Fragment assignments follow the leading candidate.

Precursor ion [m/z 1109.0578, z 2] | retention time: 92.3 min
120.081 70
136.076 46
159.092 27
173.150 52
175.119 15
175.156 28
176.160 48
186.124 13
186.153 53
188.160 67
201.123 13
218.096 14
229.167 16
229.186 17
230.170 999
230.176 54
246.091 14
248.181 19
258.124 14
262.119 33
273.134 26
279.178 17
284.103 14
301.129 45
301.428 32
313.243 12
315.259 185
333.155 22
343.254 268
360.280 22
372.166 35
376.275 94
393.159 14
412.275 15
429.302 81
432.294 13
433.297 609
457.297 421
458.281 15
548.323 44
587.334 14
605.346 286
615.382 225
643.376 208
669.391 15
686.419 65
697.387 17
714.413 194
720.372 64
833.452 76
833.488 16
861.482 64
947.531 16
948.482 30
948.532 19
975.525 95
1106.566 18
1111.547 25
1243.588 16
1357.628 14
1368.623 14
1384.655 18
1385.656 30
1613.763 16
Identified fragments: [(376.275, "y1"), (433.297, "y2"), (548.323, "y3"), (605.346, "y4"), (720.372, "y5"), (833.452, "y6"), (948.482, "y7"), (1111.547, "y8"), (343.254, "b1"), (457.297, "b2"), (643.376, "b3"), (714.413, "b4"), (861.482, "b5"), (975.525, "b6"), (1106.566, "b7"), (1384.655, "b9"), (587.334, "y4-H2O"), (697.387, "b4-NH3"), (315.259, "a1"), (429.302, "a2"), (615.382, "a3"), (686.419, "a4"), (833.488, "a5"), (947.531, "a6"), (218.096, "internal NM-CO"), (246.091, "internal NM"), (258.124, "internal WA"), (262.119, "internal FN"), (273.134, "internal NW-CO"), (301.129, "internal NW"), (333.155, "internal AFN"), (372.166, "internal NWA"), (393.159, "internal FNM"), (120.081, "immonium F"), (136.076, "immonium Y"), (159.092, "immonium W"), (230.170, "cleaved tag"), (948.532, "a6 isotope"), (1385.656, "b9 isotope")]
Call: [TMT6plex]-LNWAFNMYDLDGDGK[TMT6plex] (confidence 99%)
PTMs: a TMT 6/10/11-plex tag on the N-terminus and a TMT 6/10/11-plex tag on K15 | Molecular formula: C95[13C]8H151N21[15N]2O29S | Calculated mass: 2216.0978 Da | Cleavages seen: 14 of 14 | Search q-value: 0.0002 | Organism: Mus musculus | Measured neutral mass: 2216.101 Da | Order not shown by the fragments: none

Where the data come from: The sample derives from Mus musculus. The sample: run type: fraction series; material: hippocampus; time: 12 months of age; extract: RIPA-insoluble fraction (8 M urea, 2% SDS); tmt mix: wild type and N40K transgenic; fraction: 30. For digestion, trypsin was used. Fragmentation by HCD; spectra measured on Q Exactive HF.